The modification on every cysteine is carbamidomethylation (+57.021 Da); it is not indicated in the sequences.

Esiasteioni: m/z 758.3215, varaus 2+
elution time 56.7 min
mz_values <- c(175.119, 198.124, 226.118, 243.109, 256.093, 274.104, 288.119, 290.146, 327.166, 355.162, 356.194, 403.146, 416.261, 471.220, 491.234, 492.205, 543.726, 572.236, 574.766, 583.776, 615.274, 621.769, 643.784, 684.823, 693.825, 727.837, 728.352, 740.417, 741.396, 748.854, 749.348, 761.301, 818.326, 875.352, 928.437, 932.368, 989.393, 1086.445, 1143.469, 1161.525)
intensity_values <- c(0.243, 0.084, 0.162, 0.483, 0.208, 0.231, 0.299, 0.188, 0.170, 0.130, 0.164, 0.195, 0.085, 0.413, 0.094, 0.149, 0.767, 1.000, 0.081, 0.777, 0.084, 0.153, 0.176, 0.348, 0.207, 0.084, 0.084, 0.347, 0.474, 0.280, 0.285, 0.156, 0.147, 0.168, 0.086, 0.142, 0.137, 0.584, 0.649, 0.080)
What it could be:
  ADSVGPGGGGPGDSDDR, 99%
Mods: none
Molecular formula: C58H90N20O28
Theoretical neutral mass: 1514.6233 Da
Precursor mass error: +3.4 ppm
Share of listed intensity explained: 48%
Bonds covered: 11 of 16
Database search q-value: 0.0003
Peak annotations: 572.236 [y13^2+], 543.726 [y12^2+], 1143.469 [y13], 1086.445 [y12], 175.119 [y1], 274.104 [b3], 256.093 [b3-H2O], 290.146 [y2], 875.352 [y9], 761.301 [y7], 621.769 [y14^2+], 492.205 [y4], 818.326 [y8], 932.368 [y10], 989.393 [y11], 355.162 [b4-H2O]

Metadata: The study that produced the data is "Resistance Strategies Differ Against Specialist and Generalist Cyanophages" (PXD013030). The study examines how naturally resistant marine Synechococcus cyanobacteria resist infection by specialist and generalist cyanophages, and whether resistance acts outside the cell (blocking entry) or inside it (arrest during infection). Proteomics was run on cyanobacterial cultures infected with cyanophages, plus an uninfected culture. The sample: organism: Synechococcus; treatment: cyanophage infection. Digestion was done with trypsin. The instrument was Q Exactive, and the fragmentation method was HCD.